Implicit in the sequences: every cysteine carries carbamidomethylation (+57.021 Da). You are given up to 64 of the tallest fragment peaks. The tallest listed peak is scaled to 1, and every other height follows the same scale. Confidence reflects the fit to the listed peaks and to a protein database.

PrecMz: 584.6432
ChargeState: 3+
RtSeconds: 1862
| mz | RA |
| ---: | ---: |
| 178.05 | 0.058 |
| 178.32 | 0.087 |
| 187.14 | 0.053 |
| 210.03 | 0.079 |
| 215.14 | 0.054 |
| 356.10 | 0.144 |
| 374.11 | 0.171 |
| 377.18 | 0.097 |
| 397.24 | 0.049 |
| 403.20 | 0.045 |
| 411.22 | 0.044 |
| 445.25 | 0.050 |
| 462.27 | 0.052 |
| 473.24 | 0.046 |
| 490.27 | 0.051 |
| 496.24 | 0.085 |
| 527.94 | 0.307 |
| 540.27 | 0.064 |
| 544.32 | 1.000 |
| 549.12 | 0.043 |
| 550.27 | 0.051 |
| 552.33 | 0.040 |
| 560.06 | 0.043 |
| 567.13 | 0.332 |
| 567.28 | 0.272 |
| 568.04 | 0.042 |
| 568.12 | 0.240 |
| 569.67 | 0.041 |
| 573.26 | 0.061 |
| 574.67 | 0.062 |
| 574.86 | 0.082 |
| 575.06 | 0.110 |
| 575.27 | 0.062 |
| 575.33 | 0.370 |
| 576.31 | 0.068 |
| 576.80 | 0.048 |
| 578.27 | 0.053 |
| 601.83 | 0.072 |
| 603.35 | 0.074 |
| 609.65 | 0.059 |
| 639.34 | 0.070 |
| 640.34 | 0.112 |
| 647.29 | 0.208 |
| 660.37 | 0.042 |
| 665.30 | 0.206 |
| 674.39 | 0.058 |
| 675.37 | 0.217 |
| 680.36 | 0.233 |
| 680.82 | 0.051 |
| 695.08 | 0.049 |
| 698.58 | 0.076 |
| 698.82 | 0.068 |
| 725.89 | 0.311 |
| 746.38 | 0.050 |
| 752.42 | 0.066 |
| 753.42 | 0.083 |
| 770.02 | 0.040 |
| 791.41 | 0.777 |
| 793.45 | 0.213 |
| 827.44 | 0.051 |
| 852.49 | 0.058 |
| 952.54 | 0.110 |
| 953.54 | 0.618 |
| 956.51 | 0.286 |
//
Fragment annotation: 544.32 [y10 2+]; 601.83 [y11 2+ +D]; 675.37 [y12 2+ +F]; 725.89 [y13 2+ +T]; 791.41 [y14 2+ +M]; 527.94 [y14 3+]; 403.20 [b4]; 550.27 [b5 +F]; 665.30 [b6 +D]; 647.29 [b6-H2O]
Match: AVMTFDPHPSVVLNPK (prob. 90%)
Chemical formula: C80H126N20O22S | Calculated monoisotopic mass: 1750.9076 Da | Precursor mass error: +0.1 ppm | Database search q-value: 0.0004 | Neutral mass: 1750.908 Da | Residues whose order the peaks leave open: A1-V2, P7-K16

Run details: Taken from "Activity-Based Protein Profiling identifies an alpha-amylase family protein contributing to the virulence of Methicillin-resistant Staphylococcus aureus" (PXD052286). The sample comes from Staphylococcus aureus. Recorded for this sample: strain: USA300 JE2; material: cells; medium: tryptic soy agar with 100 mM MgCl2; time: 24 h growth; extract: streptavidin enrichment of probe-labelled proteins. Cleavage enzyme: trypsin. Instrument: LTQ Orbitrap (fragmentation by CID).